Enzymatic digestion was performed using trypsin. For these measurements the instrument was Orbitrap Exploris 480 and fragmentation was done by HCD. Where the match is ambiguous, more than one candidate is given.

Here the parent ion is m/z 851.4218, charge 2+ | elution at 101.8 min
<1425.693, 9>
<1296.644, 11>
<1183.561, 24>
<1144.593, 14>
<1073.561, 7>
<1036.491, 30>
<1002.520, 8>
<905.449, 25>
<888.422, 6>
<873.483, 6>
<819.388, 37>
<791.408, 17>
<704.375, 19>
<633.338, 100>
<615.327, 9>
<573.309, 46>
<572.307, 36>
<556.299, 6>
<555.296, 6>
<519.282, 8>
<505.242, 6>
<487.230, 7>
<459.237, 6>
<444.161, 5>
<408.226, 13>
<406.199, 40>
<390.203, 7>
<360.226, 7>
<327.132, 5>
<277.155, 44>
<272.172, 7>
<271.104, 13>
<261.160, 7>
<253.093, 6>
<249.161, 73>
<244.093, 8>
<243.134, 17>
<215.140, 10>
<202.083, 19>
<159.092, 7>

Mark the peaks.
y4 = 408.23 | y7 = 633.34 | y8 = 704.38 | y9 = 791.41 | y10 = 905.45 | y11 = 1036.49 | y12 = 1183.56 | y13 = 1296.64 | y14 = 1425.69 | b2 = 277.16 | b3 = 406.20 | b4 = 519.28 | y10-NH3 = 888.42 | a2 = 249.16 | internal NS = 202.08 | internal IE-CO = 215.14 | internal IE = 243.13 | internal LF = 261.16 | internal ELF = 390.20 | internal PGAGGF = 487.23

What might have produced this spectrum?
#1 YIELFMNSAPGAGGFK, confident, 99%

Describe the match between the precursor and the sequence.
The deviation from the calculated m/z of 851.4189 is +3.4 ppm.